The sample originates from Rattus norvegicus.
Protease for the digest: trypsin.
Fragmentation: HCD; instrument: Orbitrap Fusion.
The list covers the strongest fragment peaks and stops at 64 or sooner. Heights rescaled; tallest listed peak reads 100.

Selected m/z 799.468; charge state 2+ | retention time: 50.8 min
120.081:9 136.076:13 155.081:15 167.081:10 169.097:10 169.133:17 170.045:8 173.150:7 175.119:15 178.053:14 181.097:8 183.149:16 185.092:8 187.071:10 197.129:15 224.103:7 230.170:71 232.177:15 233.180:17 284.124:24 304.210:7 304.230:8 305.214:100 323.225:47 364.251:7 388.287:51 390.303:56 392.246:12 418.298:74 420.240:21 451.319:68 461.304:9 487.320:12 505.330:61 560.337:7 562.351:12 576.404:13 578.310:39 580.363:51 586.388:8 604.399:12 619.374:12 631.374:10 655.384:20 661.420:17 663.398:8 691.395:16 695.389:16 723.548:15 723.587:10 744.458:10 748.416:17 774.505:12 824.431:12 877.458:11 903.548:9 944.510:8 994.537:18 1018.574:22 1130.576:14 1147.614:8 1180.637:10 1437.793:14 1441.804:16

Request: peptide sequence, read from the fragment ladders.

The precursor sits at m/z 799.468 with charge 2+, so the neutral mass is 1596.921 Da.

In the y series, reading runs from the C-terminus and begins at water plus a proton (19.018):
y1 451.319: +432.301 = K(+304.21)
y2 580.363: +129.044 = E
y3 695.389: +115.026 = D
y4 824.431: +129.042 = E
y6 994.537: +170.106 = possibly A + V, or G + L/I (order not shown)
y8 1180.637: +186.100 = possibly S + V (order not shown)
Last y ion to MH+: 417.29 = L/I with the terminal +304.21

b ladder as read from the N-terminus, with a proton (1.007) as the base:
b1 418.298: +417.291 = L/I with the terminal +304.21
b2 505.330: +87.032 = S
b3 604.399: +99.069 = V
b4 661.420: +57.021 = G
b5 774.505: +113.085 = L/I
b6 903.548: +129.043 = E
b7 1018.574: +115.026 = D
b8 1147.614: +129.040 = E
From the last b ion to the whole peptide (MH+, less water): 432.30 = K(+304.21)

The matched peptide reads [+304.2071]-LSVGLEDEK[+304.2071] and has a calculated mass of 1596.922 Da. Caveat: nothing in these steps tells L from I.

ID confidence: 99%
Fragment matches: {"305.214": "whole tag", "390.303": "a1", "418.298": "b1", "451.319": "y1", "487.320": "b2-H2O", "505.330": "b2", "562.351": "y2-H2O", "576.404": "a3", "580.363": "y2", "586.388": "b3-H2O", "604.399": "b3", "661.420": "b4", "695.389": "y3", "774.505": "b5", "824.431": "y4", "903.548": "b6", "994.537": "y6", "1018.574": "b7", "1147.614": "b8", "1180.637": "y8"}